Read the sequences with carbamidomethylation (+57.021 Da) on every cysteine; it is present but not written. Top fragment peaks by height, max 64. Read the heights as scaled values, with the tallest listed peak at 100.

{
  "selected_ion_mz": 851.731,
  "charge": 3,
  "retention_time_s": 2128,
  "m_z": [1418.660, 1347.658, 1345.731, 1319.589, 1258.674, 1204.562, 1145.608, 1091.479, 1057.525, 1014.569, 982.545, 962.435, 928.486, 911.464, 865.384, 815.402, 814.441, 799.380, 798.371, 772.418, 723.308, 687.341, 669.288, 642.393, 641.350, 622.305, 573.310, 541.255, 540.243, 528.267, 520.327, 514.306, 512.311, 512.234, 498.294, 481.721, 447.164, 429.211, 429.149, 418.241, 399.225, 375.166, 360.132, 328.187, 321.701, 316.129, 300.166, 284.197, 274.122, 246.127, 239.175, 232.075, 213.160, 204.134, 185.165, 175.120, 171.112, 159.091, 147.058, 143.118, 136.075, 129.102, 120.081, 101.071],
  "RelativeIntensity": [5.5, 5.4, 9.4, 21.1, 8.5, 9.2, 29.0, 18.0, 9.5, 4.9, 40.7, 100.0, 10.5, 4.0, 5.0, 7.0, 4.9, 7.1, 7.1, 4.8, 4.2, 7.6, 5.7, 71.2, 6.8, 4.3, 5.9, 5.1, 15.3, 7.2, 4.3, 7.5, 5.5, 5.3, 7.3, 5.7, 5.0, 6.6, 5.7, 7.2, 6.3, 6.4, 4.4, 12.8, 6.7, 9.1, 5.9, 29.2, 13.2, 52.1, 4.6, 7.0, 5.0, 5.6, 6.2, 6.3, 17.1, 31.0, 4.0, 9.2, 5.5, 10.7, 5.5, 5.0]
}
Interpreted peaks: y5 (642.393); y5++ (321.701); y7 (814.441); b2 (274.122); b3 (375.166); b6 (723.308); y1-H2O (129.102); a1 (147.058); a2 (246.127); imm(F) (120.081)
Leading candidate: [+43.0058]-MVTSNFLSDGAEEDSLGDPRLEK
P(correct): 35%
Close rivals: anything else (65%)
Measured neutral mass: 2552.171 Da

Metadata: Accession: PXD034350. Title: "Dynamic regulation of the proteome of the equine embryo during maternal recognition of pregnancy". Source species: Equus caballus. Recorded for this sample: material: embryo (conceptus). Protease used: trypsin. Fragment spectra were generated by HCD and measured on Q Exactive HF.